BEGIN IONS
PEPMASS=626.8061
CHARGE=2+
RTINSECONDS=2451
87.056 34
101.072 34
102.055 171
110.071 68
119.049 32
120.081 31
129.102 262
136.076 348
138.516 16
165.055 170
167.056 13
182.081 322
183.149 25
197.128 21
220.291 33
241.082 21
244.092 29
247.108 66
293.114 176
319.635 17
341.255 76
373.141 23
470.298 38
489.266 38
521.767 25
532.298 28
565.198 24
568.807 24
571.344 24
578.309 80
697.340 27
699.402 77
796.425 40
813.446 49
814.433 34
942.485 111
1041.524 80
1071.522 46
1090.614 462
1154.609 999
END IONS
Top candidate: KIVETQNEEY (very strong)
PTMs: none
Chemical formula: C54H85N13O21
Source protein: FYVE, RhoGEF and PH domain-containing protein 4 (FGD4, Q96M96)
Protein positions: 477-486
Organism: Homo sapiens
Neutral mass: 1251.598 Da
Order taken from the database: K1-V3
Fragment matches:
- immonium N, 87.056
- immonium Q, 101.072
- immonium E, 102.055
- immonium Y, 136.076
- y1, 182.081
- y2-18, 293.114
- b3, 341.255
- b4, 470.298
- b5, 571.344
- b6, 699.402
- b7-17, 796.425
- b7, 813.446
- b8, 942.485
- b9, 1071.522

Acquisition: Sample origin: Homo sapiens. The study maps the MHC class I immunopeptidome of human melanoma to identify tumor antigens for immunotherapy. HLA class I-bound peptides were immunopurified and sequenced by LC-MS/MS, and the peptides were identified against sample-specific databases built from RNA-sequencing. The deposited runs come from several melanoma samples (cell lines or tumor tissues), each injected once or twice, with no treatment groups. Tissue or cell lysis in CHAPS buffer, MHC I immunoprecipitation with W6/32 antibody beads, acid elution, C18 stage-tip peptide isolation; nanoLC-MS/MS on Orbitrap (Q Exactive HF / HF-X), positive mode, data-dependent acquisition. Experimental condition: extract: MHC class I immunoprecipitated peptides. No digest: the peptides were measured without adding a protease.